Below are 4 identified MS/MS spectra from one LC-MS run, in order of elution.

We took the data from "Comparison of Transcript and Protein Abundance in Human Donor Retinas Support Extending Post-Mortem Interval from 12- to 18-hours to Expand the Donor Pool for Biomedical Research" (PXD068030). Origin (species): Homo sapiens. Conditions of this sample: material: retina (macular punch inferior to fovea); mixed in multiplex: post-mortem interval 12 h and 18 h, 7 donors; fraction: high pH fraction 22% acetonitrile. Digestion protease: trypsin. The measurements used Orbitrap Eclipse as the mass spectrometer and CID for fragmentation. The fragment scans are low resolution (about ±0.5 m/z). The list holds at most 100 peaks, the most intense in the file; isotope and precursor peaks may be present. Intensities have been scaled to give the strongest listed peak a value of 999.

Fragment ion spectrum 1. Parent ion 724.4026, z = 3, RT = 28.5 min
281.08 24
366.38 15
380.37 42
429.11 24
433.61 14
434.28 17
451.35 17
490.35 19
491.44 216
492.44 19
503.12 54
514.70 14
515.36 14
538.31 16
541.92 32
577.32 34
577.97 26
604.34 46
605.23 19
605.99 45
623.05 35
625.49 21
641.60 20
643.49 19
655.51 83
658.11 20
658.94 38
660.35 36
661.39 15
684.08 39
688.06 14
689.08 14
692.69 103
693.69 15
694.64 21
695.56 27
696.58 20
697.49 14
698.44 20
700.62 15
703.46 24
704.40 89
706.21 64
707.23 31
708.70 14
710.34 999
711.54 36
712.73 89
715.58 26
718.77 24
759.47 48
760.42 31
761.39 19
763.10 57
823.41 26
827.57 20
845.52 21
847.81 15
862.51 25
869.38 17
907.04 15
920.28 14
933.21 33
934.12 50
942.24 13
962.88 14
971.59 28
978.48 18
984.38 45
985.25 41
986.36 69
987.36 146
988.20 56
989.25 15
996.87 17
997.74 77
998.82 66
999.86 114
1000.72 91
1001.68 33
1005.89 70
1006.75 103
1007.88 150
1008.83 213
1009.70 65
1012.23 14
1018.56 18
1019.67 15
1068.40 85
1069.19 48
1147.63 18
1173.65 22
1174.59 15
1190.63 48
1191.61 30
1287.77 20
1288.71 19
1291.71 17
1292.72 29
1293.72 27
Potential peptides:
1. (tmtpro)-EK(tmtpro)DTAGVTR(cit)SASSPR (85%)
2. other (15%)
Protein match: Protein phosphatase 1 regulatory subunit 12A (PPP1R12A, O14974); Location: 461-475
Fragment ions:
ion	m/z
b3^2	491.44
y6	604.34
y6+i	605.23
b7^2	655.51
y8	862.51
y12	1190.63
y12+i	1191.61

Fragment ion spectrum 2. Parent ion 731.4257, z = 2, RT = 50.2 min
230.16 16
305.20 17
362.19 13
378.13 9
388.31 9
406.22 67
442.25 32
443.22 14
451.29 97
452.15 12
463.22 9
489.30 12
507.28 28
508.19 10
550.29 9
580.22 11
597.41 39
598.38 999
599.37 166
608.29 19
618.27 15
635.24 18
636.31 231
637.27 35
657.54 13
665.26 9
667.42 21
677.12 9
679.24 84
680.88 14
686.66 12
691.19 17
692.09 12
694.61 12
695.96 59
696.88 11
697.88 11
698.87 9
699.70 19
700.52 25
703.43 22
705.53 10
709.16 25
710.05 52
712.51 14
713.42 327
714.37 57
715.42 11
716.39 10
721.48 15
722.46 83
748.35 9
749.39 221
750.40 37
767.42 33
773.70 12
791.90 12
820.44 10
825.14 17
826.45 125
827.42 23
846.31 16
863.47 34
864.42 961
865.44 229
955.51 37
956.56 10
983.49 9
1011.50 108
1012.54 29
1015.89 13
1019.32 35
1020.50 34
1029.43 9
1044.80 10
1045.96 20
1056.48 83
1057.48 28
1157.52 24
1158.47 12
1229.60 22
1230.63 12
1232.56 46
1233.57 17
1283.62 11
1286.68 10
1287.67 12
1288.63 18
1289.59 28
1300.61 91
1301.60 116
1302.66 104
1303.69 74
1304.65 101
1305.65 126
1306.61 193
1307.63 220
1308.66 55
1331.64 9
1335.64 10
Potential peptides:
1. (tmtpro)-TTEIN(deam)FK(tmtpro) (99%)
Fragment ions:
ion	m/z
b1	406.22
y1	451.29
y1+i	452.15
b2	507.28
b2+i	508.19
y2	598.38
y2+i	599.37
b3	636.31
b3+i	637.27
y3	713.42
y3+i	714.37
parent-H2O^2	722.46
b4	749.39
b4+i	750.40
y4	826.45
y4+i	827.42
b5	864.42
b5+i	865.44
y5	955.51
y5+i	956.56
b6	1011.50
b6+i	1012.54
y6	1056.48
y6+i	1057.48

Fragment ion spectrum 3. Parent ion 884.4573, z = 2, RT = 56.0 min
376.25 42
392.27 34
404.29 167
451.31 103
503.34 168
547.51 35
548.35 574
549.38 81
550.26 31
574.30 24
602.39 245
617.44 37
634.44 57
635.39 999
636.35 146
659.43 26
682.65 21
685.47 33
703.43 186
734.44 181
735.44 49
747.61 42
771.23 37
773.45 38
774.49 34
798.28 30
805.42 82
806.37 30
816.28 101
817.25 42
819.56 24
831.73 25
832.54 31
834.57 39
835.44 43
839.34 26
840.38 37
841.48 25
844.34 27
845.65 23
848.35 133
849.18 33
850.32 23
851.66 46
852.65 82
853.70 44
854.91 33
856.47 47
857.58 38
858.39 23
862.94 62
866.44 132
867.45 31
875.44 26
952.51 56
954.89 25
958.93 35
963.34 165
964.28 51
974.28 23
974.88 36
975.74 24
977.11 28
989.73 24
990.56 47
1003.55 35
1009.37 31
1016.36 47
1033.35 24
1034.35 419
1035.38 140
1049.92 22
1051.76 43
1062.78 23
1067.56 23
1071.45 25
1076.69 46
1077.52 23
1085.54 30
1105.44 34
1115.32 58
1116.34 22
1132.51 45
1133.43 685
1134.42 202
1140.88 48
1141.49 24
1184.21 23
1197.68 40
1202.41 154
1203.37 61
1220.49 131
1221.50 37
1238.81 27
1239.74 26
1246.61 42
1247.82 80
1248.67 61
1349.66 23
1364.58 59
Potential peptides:
1. (tmtpro)-STGC(triox)DFAVSPK(tmtpro) (90%)
Protein match: Succinyl-CoA:3-ketoacid coenzyme A transferase 1, mitochondrial (OXCT1, P55809); Location: 501-511
Fragment ions:
ion	m/z
b1	392.27
y1	451.31
y2	548.35
y2+i	549.38
y3	635.39
y3+i	636.35
y4	734.44
y4+i	735.44
b5-H2O	798.28
y5	805.42
y5+i	806.37
b5	816.28
b5+i	817.25
y6	952.51
b6	963.34
b6+i	964.28
b7-H2O	1016.36
b7	1034.35
b7+i	1035.38
y7	1067.56
b8	1133.43
b8+i	1134.42
b9-H2O	1202.41
b9-H2O+i	1203.37
b9	1220.49
b9+i	1221.50

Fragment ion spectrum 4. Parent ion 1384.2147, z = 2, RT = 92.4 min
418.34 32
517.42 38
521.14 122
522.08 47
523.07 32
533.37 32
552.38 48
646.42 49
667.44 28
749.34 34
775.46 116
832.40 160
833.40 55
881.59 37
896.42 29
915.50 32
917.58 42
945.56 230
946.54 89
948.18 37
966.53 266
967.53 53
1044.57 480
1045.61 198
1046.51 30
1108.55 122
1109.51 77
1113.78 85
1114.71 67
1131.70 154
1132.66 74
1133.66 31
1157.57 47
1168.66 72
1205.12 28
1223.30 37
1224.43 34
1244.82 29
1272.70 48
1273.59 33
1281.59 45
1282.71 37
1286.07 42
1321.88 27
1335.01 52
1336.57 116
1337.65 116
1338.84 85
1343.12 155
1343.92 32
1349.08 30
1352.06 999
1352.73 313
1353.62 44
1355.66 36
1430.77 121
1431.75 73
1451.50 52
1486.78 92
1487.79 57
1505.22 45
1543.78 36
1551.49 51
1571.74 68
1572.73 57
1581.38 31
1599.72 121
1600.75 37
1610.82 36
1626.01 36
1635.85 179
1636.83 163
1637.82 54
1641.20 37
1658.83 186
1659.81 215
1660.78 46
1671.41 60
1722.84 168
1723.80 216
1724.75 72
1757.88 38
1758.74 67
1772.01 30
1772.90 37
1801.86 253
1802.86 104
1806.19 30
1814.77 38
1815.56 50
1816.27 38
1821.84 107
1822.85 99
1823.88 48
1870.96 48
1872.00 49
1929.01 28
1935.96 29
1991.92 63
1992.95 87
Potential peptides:
1. (tmtpro)-LVEEGIVSPSDLDLVM(ox)SEGLGMR isolated at M+1 (90%)
2. (tmtpro)-LVEEGIVSPSDLDLVMSEGLGM(ox)R isolated at M+1 (5%)
Protein match: Lambda-crystallin homolog (CRYL1, Q9Y2S2); Location: 209-231
Fragment ions for the leading candidate:
ion	m/z
b1	418.34
b2	517.42
y5	533.37
b3	646.42
y7	749.34
b4	775.46
b5	832.40
b5+i	833.40
y8	896.42
a6	917.58
b6	945.56
b6+i	946.54
b7	1044.57
b7+i	1045.61
y10	1108.55
y10+i	1109.51
b8-H2O	1113.78
b8-H2O+i	1114.71
b8	1131.70
b8+i	1132.66
y12	1336.57
y12+i	1337.65
b11	1430.77
b11+i	1431.75
b12	1543.78
y15	1635.85
y15+i	1636.83
b13	1658.83
b13+i	1659.81
y16	1722.84
y16+i	1723.80
b14	1772.01
b14+i	1772.90
y17	1821.84
y17+i	1822.85
b15	1870.96
b15+i	1872.00
y19	1991.92
y19+i	1992.95